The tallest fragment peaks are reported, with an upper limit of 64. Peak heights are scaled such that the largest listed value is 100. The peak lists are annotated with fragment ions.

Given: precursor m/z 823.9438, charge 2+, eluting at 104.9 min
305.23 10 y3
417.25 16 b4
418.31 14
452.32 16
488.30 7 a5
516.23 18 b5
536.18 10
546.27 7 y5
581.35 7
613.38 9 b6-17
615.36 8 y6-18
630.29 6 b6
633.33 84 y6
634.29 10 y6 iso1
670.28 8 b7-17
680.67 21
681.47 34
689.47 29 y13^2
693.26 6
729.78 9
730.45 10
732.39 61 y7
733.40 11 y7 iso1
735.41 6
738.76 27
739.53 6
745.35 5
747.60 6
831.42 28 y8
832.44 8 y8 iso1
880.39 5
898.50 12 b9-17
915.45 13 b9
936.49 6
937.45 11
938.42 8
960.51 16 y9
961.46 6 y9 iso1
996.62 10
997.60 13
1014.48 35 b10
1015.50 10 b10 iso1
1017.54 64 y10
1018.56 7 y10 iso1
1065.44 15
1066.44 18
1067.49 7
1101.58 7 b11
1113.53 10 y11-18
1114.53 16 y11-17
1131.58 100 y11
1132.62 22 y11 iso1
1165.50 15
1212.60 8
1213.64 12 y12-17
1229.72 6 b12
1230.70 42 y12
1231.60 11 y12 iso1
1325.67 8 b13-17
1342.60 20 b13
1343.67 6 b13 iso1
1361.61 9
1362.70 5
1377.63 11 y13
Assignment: GLVM[+15.9949]VNGEVVSQLGTK - very strong, 99%
Modified residues: oxidation on M4
Elemental formula: C70H123N19O24S
Calculated mass: 1645.8709 Da
Bond coverage: 11 of 15
Source protein: Pseudouridylate synthase (B9G79_09250, A0A1Z3N8H0)
Protein positions: 31-46
Neutral mass: 1645.873 Da

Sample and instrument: Sample details: organism: Bdellovibrio bacteriovorus; material: cells; extract: sucrose gradient top fraction (soluble cytosolic proteins); method: LTQ Orbitrap Velos, CID, 120 min stepped gradient. Protein cleavage by trypsin. Precursors were fragmented using CID. Fragment masses are of low resolution, good to about 0.5 m/z.